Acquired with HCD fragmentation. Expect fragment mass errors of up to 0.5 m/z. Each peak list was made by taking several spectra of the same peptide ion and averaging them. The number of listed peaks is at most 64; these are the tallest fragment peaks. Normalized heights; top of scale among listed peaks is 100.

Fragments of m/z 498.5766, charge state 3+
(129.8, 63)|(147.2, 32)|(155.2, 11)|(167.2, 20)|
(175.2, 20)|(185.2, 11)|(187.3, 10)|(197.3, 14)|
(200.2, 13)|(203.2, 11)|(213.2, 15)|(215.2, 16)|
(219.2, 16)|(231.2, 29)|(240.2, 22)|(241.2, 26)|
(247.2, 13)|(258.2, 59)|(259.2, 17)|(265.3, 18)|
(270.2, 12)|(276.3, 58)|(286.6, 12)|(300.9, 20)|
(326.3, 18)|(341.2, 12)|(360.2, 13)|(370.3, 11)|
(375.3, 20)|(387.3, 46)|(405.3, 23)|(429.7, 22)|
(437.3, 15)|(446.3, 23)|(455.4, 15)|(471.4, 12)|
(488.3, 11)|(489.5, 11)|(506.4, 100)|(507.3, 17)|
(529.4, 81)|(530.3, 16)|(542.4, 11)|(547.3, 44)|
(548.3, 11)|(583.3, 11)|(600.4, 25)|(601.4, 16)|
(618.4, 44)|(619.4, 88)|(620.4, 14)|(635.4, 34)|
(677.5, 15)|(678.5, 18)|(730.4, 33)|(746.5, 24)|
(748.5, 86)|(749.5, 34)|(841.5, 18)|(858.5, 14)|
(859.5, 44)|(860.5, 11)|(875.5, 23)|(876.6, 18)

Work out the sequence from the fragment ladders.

Neutral precursor mass: 1492.708 Da, from m/z 498.5766 at charge 3+.

y series, C-terminal residue first, counted from water plus a proton (19.018):
y1 147.2: +128.2 = K/Q
y2 276.3: +129.1 = E
y3 405.3: +129.0 = E
y4 506.4: +101.1 = T
y5 619.4: +113.0 = L/I
y6 748.5: +129.1 = E
Remaining mass between the last y ion and MH+: 745.2 = a gap, not read here

Beginning at a proton (1.007), read the b ions from the N-terminus:
b? 375.3: +374.3 = a gap, not read here
b? 446.3: +71.0 = A
b? 547.3: +101.0 = T
b? 618.4: +71.1 = A
b? 746.5: +128.1 = K/Q
b? 875.5: +129.0 = E

What the steps support is [374.3 Da]ATA(K/Q)ELTEE(K/Q); they leave the rest open. Read L as L or I.

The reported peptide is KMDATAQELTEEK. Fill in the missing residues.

374.3 Da is KMD, whose residues add up to 374.162.
Total: 1492.708 Da calculated, 1492.708 Da from the precursor.

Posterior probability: 99%
Peak labels:
  506.4 y4
  619.4 y5
  748.5 y6
  529.4 b5-H2O
  276.3 y2
  387.3 y3-H2O
  547.3 b5
  618.4 b6
  749.5 y6 13C
  147.2 y1
  600.4 b6-H2O
  746.5 b7
  875.5 b8
  446.3 b4
  405.3 y3
  375.3 b3
  300.9 b6-H2O++
  507.3 y4 13C
  620.4 y5 13C
  858.5 y7-H2O or b8-NH3
  548.3 b5 13C
  203.2 y3++
  488.3 y4-H2O